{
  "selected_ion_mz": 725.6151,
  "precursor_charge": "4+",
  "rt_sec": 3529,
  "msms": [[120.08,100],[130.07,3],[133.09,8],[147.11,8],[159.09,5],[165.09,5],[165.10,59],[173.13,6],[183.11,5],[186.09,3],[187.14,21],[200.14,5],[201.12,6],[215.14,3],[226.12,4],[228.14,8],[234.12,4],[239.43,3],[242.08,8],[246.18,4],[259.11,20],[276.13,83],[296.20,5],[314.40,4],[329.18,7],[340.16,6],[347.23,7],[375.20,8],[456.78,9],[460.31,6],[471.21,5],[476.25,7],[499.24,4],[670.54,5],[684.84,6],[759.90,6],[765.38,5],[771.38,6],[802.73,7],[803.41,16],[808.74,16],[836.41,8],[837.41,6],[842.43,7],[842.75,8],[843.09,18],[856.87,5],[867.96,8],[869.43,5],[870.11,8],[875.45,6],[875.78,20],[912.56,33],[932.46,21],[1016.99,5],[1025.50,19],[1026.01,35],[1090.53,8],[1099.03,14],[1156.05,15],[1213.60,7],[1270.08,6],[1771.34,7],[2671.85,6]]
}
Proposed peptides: {"FQVTLNFWEESHGSSHTPQNLITVK": "99%"}
Modifications: none
Calculated mass: 2898.4301 Da
Error: +0.4 ppm
Bonds covered: 15 of 24
From protein: Interferon regulatory factor 9 (IRF9, Q00978)
Residues whose order the peaks leave open: F1-Q2, H12-T17, P18-L21
Fragment ions: 120.08: imm F, 276.13: b2, 1026.01: y18²⁺+i, 912.56: y8, 932.46: y17²⁺, 187.14: int TL-CO, 259.11: b2-NH3, 1025.50: y18²⁺, 803.41: y15²⁺, 808.74: y21³⁺, 1156.05: y20²⁺, 1099.03: y19²⁺, 456.78: y8²⁺, 228.14: int QV, 867.96: y16²⁺, 1090.53: y19-NH3²⁺, 375.20: b3, 147.11: y1, 842.43: y22³⁺, 329.18: int QVT, 476.25: b4, 347.23: y3, 460.31: y4, 340.16: int PQN, 201.12: int VT, 759.90: y14²⁺, 875.45: y23³⁺, 173.13: int VT-CO, 1016.99: y18-NH3²⁺, 183.11: int VT-H2O, 159.09: imm W, 200.14: int QV-CO, 246.18: y2, 226.12: int PQ, 215.14: int TL

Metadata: Sample from Homo sapiens. The digestion used trypsin. Ions fragmented via HCD.